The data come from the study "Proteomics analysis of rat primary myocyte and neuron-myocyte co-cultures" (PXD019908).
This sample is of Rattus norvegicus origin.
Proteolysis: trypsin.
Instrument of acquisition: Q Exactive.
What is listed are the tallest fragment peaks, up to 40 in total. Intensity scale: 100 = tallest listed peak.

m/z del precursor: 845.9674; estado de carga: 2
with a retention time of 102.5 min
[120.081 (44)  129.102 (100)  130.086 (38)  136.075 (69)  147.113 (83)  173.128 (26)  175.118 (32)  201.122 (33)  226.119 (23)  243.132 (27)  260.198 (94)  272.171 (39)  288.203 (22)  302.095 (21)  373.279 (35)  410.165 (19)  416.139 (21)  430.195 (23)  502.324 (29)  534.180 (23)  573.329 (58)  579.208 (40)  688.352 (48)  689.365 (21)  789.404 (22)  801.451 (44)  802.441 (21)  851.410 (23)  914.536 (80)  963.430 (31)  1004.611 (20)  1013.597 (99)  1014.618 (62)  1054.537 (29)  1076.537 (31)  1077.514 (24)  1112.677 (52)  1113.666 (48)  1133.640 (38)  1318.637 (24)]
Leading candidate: LSNDKEEFILEILK
Confidence in the match: 0.99
Next best: none in contention
Modified residues: none
Precursor error: +0.8 ppm
Share of listed intensity explained: 40%
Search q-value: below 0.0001
From protein: Titin (Ttn, A0A8I5ZUN3)
Precursor neutral mass: 1689.920 Da
What each peak is:
  147.113 y1
  260.198 y2
  373.279 y3
  502.324 y4
  1004.611 y8
  1133.640 y9
  201.122 b2
  430.195 b4
  963.430 b8
  1076.537 b9
  1318.637 b11
  129.102 y1-H2O
  130.086 y1-NH3
  173.128 a2
  120.081 F immonium